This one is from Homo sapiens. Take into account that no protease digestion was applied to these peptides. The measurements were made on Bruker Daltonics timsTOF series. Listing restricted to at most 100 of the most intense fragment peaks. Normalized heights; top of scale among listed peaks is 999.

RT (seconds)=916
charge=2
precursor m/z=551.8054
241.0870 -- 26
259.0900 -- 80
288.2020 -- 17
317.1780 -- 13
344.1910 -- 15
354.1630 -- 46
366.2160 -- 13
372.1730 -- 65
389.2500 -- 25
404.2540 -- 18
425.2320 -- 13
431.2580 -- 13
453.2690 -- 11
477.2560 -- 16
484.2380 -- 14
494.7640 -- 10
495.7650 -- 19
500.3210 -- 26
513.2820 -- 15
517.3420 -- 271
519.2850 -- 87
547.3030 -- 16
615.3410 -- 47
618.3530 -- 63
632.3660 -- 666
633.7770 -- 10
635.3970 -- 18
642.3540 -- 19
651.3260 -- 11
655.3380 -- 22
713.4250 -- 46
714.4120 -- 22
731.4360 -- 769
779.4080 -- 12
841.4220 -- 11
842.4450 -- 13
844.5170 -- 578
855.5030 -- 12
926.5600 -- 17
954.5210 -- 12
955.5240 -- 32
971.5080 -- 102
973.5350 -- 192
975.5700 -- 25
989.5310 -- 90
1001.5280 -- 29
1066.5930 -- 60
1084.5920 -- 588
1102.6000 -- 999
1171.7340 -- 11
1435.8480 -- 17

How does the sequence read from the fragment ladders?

Precursor: m/z 551.8054; charge: 2+; neutral mass: 1101.596 Da.

The y ions, taken from the C-terminus, build up from water plus a proton (19.018):
y2 288.2020: +269.1842 = a gap that may be L/I + R (this step gives no order)
y3 389.2500: +101.0480 = T
y4 517.3420: +128.0920 = K
y5 632.3660: +115.0240 = D
y6 731.4360: +99.0700 = V
y7 844.5170: +113.0810 = L/I
Last y ion to whole peptide (MH+): 258.09 = perhaps E + E

With a proton (1.007) as the starting point, the b ladder from the N-terminus reads:
b2 259.0900: +258.0827 = perhaps E + E
b3 372.1730: +113.0830 = L/I
b 971.5080: +599.3350 = residues not identified by this step
Subtracting water and the last b ion from MH+: 113.08 = L/I

Joining the ladders at b 971.5080 and y 288.2020: 156.10 = R

These singly charged ions give only part of the sequence: <gap 258.0827>LVDKTRL. Each L may be isoleucine.

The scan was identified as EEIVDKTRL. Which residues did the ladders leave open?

258.0827 = EE (calculated 258.085)
The peptide's calculated mass is 1101.603 Da.

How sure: 99%
Fragment assignments:
ion	m/z
precursor	1102.6000
y6	731.4360
y5	632.3660
y7	844.5170
y4	517.3420
b8	971.5080
b2	259.0900
b3	372.1730
y5-NH3	615.3410
b3-H2O	354.1630
y6-H2O	713.4250
y4-NH3	500.3210
y3	389.2500
y6-NH3	714.4120
y2	288.2020
b8-H2O++	477.2560
y6++	366.2160